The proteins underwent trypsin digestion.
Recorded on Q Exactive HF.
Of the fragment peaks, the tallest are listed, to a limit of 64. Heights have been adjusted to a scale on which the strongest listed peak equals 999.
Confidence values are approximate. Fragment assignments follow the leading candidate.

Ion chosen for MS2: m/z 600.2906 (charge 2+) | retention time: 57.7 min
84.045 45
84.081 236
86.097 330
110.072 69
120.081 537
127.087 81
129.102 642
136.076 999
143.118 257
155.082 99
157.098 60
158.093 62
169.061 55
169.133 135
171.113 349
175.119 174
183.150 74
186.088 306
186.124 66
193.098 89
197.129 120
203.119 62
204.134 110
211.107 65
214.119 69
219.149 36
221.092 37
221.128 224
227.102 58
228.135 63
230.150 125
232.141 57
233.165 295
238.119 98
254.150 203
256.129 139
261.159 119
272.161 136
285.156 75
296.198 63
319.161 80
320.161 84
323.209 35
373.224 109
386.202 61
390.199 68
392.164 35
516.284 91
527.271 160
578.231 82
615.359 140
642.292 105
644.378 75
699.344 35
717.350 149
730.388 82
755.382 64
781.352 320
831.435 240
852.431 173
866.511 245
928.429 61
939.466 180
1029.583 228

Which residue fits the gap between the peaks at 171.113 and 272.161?
The difference is 101.048, which corresponds to threonine (T), residue mass 101.048.

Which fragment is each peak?
204.134: y2 +GK | 319.161: y3 +N[Deamidated] | 390.199: y4 +A | 781.352: y7 +PFM[Oxidation] | 928.429: y8 +F | 171.113: b2 +VA | 272.161: b3 +T | 516.284: b5 +FP | 129.102: y1-H2O | 186.124: y2-H2O | 254.150: b3-H2O | 143.118: a2 | 320.161: internal-ATF | 392.164: internal-PFM[Oxidation] | 578.231: internal-PFM[Oxidation]AN[Deamidated] | 84.081: immonium K-NH3 | 120.081: immonium F

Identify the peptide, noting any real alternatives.
VATFPFM[Oxidation]AN[Deamidated]GK (very strong)

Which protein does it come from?
Dihydrolipoyl dehydrogenase (lpdA, A0ACD4B9U1, Microbacterium maritypicum), residues 375 to 385.

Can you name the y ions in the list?
y2, y3, y4, y7 and y8.